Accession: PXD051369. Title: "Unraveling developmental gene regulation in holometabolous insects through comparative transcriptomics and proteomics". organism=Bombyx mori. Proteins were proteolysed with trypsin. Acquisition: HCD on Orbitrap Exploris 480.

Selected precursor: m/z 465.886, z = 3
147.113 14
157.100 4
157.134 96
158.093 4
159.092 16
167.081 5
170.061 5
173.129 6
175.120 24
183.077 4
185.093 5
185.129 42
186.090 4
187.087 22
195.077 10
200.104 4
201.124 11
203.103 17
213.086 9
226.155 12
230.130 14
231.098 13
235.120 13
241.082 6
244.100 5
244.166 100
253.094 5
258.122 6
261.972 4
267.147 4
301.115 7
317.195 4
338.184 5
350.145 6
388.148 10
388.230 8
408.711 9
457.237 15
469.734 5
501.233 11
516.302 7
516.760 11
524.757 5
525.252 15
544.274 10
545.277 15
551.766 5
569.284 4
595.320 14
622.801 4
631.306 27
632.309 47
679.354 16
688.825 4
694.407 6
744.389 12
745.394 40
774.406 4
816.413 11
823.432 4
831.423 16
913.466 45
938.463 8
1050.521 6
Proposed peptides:
1) EEAQDEVEKYR | 90%
PTMs: none; Formula: C58H90N16O24; Backbone bonds with an ion: 6 of 10; Protein match: V-type proton ATPase subunit G (692985, Q2F5J4); Protein's organism: Bombyx mori; Precursor neutral mass: 1394.636 Da
Annotated peaks: 175.12 -> y1, 338.18 -> y2, 595.32 -> y4, 823.43 -> y6, 938.46 -> y7, 469.73 -> y7++, 569.28 -> y9++, 158.09 -> y1-NH3, 524.76 -> y8-H2O++, 525.25 -> y8-NH3++, 241.08 -> b2-H2O, 231.10 -> a2
Probably co-isolated: AWTENPDHPHYQAAAR (4+, m/z 466.72): 317.20 -> y3, 388.23 -> y4, 679.35 -> y6, 816.41 -> y7, 913.47 -> y8, 1050.52 -> y9